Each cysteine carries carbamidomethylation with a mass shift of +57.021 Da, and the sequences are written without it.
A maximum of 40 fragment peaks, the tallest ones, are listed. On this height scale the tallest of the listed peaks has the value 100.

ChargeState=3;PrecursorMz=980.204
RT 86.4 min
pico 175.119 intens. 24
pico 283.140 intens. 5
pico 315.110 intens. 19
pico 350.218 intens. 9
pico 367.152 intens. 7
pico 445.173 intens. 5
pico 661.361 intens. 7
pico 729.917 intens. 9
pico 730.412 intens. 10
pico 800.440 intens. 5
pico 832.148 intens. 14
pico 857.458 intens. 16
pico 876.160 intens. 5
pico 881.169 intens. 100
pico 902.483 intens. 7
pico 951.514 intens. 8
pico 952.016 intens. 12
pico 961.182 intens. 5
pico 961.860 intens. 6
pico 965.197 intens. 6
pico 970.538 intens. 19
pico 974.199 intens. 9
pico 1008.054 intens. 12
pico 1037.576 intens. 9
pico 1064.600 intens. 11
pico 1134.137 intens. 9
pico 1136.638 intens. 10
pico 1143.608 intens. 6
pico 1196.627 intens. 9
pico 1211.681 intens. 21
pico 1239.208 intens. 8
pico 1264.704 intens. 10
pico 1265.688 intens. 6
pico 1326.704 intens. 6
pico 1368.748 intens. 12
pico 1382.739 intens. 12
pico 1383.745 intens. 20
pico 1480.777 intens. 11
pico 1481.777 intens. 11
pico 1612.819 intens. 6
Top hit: (pyro)-QADFPLRILVQSEMVGAIIGRQGSTIR 0.90
PTMs: cyclisation to pyroglutamate on the N-terminus
Intensity explained: 70%
Backbone bonds with an ion: 10 of 26
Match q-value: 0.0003
Protein: IGF-II mRNA-binding protein, isoform L (Imp, M9NF14)
Measured neutral mass: 2937.590 Da
Peak assignments: y1 at 175.12, y6 at 661.36, y14(2+) at 729.92, y18(2+) at 951.51, y19(2+) at 1008.05, y20(2+) at 1064.60, y24(3+) at 881.17, b4 at 445.17, b9 at 1037.58, b10 at 1136.64, b11 at 1264.70, b13 at 1480.78, b26(2+) at 1382.74, y7-17 at 800.44, y8-17 at 857.46, y9-17 at 970.54, y12-17 at 1211.68, y21-17(2+) at 1134.14, y23-17(2+) at 1239.21, precursor-18(3+) at 974.20, y14(2+) M+1 at 730.41, y18(2+) M+1 at 952.02, b13 M+1 at 1481.78

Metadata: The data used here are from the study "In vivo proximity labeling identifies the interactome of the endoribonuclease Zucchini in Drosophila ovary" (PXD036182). The sample comes from Drosophila melanogaster. Recorded for this sample: material: ovary; extract: streptavidin-enriched biotinylated peptides. The protease here was trypsin. Spectra from Orbitrap Eclipse, fragmentation method HCD.